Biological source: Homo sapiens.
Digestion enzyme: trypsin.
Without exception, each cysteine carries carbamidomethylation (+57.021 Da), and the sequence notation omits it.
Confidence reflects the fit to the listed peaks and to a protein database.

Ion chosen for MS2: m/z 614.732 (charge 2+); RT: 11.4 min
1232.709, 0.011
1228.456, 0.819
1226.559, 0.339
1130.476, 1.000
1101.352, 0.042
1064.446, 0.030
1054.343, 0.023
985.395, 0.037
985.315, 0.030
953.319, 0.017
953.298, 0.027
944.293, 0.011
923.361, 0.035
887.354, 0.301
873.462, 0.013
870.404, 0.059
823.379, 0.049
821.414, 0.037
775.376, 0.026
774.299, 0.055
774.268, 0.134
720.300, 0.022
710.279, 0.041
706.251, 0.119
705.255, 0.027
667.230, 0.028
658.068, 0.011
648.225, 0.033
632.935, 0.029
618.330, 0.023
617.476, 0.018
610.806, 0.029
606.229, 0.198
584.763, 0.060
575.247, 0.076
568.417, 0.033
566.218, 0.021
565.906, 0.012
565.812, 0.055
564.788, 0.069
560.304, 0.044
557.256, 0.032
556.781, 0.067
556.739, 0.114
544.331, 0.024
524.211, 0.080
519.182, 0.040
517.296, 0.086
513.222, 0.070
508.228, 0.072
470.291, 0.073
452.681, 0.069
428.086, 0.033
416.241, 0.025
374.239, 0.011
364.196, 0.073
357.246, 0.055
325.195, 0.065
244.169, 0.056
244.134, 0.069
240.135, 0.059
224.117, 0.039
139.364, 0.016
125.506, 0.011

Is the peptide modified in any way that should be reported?
Yes, the peptide is modified: phosphorylation on S4 and phosphorylation on Y7.

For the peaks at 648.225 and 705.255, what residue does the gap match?
The gap amounts to 57.030; the matching residue is glycine (G) at residue mass 57.021.

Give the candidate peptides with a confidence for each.
1. DKLS(+79.97)GEY(+79.97)EK, almost certain

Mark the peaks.
b2+ = 244.134 | y8-H3PO4++ = 508.228 | y3+ = 519.182 | b4+ = 524.211 | precursor-NH3++ = 606.229 | y4+ = 648.225 | y5+ = 705.255 | b6+ = 710.279 | y6-H3PO4+ = 774.268 | y7-H3PO4+ = 887.354 | b7+ = 953.298 | y7+ = 985.315 | precursor+ = 1228.456

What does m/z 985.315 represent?
m/z 985.315 is labelled y7+, which refers to the last 7 residues (LSGEYEK), charge 1+.

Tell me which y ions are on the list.
y3, y4, y5 and y7.

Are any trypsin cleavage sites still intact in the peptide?
Number missed: 1, directly after K2.